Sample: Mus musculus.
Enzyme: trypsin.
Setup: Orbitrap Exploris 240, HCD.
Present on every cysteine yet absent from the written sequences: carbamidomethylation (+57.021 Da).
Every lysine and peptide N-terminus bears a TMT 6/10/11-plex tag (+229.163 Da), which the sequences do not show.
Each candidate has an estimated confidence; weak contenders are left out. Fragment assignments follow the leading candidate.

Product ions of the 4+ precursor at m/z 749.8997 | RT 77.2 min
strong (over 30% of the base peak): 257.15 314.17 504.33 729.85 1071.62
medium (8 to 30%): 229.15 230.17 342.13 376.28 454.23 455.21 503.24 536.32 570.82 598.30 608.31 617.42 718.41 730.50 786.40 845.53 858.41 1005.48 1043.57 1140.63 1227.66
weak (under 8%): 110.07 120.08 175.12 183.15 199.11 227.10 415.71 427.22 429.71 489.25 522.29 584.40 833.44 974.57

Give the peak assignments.
immonium H (110.07), immonium F (120.08), y(1) (175.12), cleaved tag (230.17), b(5) 2+ (429.71), PLQD internal (454.23), b(6) 2+ (503.24), y(9) 2+ (522.29), y(10) 2+ (570.82), b(3) (598.30), b(8) 2+ (608.31), y(6) (718.41), b(10) 2+ (729.85), b(11) 2+ (786.40), y(7) (833.44), b(5) (858.41), b(6) (1005.48), y(9) (1043.57), y(10) (1140.63), y(11) (1227.66)

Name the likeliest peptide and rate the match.
ACHPYFPLQDIVVSPPLDSLTLER (firm)

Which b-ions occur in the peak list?
b3, b5, b6, b8, b10 and b11.

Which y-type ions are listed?
y1, y6, y7, y9, y10 and y11.